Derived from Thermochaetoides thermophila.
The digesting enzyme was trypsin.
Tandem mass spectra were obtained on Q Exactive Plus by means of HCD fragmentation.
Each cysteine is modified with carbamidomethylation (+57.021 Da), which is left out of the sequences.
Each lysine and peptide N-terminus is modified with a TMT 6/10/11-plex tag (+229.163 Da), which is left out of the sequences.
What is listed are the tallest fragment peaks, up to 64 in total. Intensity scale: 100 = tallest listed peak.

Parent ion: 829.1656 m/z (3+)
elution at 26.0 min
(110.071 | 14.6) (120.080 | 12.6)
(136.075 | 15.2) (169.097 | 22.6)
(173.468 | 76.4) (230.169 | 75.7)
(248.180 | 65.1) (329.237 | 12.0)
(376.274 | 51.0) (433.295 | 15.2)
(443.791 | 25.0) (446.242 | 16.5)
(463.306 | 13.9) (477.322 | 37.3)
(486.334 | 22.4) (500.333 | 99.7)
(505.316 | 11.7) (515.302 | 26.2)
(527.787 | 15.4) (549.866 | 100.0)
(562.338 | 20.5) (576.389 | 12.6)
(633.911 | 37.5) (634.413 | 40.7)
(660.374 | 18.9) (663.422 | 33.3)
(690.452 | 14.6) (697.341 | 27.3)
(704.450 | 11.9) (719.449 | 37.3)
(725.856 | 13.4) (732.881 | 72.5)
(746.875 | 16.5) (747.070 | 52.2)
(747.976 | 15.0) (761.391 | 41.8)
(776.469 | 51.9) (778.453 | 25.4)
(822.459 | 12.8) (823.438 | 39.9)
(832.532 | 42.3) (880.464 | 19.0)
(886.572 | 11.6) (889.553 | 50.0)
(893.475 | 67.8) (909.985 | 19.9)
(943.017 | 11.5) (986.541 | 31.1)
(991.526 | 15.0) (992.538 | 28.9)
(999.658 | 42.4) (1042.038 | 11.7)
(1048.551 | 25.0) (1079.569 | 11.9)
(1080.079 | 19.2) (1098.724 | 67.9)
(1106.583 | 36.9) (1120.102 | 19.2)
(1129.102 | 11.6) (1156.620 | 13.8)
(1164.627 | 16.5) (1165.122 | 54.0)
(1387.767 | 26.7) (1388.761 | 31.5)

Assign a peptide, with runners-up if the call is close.
KGELLVPAINVN(deam)DSVTK
Conf.: confident, 98%
Runners-up: n/a

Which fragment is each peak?
- y1 +K, 376.274
- y2 +T, 477.322
- y3 +V, 576.389
- y4 +S, 663.422
- y5 +D, 778.453
- y6 +N(deam), 893.475
- y7 +V, 992.538
- y8 +N, 1106.583
- y11 +PAI, 1387.767
- b4, 886.572
- b4^2, 443.791
- b5 +L, 999.658
- b5^2, 500.333
- b6 +V, 1098.724
- b6^2, 549.866
- b8^2 +PA, 633.911
- b9^2 +I, 690.452
- intact tag, 230.169
- b8^2 13C, 634.413
- y11 13C, 1388.761

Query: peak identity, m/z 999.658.
For m/z 999.658, the assignment is b5: the first 5 residues (KGELL), charge 1+.

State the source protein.
Adenosylhomocysteinase (CTHT_0031560, G0S4M7, Chaetomium thermophilum), residues 173 to 189.

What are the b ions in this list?
b4, b5, b6, b8 and b9.